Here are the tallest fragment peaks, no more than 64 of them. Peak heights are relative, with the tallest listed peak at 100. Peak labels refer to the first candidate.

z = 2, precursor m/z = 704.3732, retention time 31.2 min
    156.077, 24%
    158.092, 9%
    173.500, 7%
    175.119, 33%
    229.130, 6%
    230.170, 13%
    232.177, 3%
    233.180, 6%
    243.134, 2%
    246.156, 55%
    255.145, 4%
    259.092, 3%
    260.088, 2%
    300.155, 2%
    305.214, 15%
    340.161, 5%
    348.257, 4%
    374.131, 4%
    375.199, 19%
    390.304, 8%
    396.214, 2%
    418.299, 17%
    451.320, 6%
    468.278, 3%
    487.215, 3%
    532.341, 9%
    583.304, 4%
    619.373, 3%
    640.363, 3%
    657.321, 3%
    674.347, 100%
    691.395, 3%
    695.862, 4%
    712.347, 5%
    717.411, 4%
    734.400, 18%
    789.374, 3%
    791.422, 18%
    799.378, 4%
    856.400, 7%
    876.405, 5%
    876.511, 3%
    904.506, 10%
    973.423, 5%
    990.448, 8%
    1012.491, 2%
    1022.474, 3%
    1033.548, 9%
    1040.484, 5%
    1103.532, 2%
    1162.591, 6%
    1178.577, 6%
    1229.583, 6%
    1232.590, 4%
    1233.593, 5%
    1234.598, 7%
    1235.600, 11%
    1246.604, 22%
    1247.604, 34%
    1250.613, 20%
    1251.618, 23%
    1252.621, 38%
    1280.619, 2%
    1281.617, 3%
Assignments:
175.12	y1 +R
246.16	y2 +A
375.20	y3 +E
674.35	y6 +GLE
789.37	y7 +D
876.41	y8 +S
990.45	y9 +N
418.30	b1 +(tmtpro)-L
532.34	b2 +N
619.37	b3 +S
734.40	b4 +D
791.42	b5 +G
904.51	b6 +L
1033.55	b7 +E
1162.59	b8 +E
158.09	y1-NH3
229.13	y2-NH3
487.22	y4-NH3
657.32	y6-NH3
973.42	y9-NH3
390.30	a1
876.51	a6
695.86	parent-NH3^2+
243.13	int LE
259.09	int EE
260.09	int SDG
300.16	int GLE
374.13	int NSDG
305.21	tag ion
Assignment: (tmtpro)-LNSDGLEEAR
Match confidence: 0.99
Modified residues: a TMTpro tag on the N-terminus | Theoretical neutral mass: 1406.7326 Da | Explained intensity: 56% | Cleavages seen: 9 of 9 | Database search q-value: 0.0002 | Neutral mass: 1406.732 Da

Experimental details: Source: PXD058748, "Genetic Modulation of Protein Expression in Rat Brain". Sample origin: Rattus norvegicus. Sample conditions: material: whole brain. The enzyme used for digestion was trypsin. Precursors were fragmented using HCD; instrument: Orbitrap Fusion.